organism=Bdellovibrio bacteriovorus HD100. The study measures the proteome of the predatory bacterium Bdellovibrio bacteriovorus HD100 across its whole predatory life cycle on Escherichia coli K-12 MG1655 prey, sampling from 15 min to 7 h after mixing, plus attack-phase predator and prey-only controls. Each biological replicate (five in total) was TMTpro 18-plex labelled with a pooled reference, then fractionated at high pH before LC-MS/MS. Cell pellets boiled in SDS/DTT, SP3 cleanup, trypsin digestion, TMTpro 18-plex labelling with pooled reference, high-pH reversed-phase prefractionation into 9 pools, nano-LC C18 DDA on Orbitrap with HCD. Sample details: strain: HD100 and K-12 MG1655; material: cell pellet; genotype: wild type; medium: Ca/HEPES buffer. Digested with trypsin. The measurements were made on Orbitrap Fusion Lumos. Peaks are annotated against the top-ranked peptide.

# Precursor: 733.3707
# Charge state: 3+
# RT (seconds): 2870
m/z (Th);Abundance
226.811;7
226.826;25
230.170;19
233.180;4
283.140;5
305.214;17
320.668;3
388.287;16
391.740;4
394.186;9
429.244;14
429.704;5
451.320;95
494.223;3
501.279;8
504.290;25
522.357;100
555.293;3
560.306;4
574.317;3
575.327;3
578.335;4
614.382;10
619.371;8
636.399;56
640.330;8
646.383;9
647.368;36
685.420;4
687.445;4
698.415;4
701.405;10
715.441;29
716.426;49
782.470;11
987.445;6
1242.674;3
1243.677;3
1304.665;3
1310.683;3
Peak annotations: 283.140 -> int NPA, 305.214 -> tag ion, 391.740 -> y4++, 451.320 -> y1, 614.382 -> y2, 640.330 -> b3, 685.420 -> y3, 782.470 -> y4, 987.445 -> b6
Putative peptide: [TMTpro]-STM[Oxidation]M[Oxidation]AEVTDNPAYK[TMTpro] - 0.90
Modifications: a TMTpro tag on the N-terminus, oxidation on M3, oxidation on M4 and a TMTpro tag on K14
Calculated mass: 2197.0892 Da
Precursor mass error: +0.5 ppm
Explained intensity: 25%
Cleavages seen: 6 of 13
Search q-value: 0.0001
Protein match: Acetylornithine/succinyldiaminopimelate aminotransferase (argD, Q6MRF9)
Residues: 186-199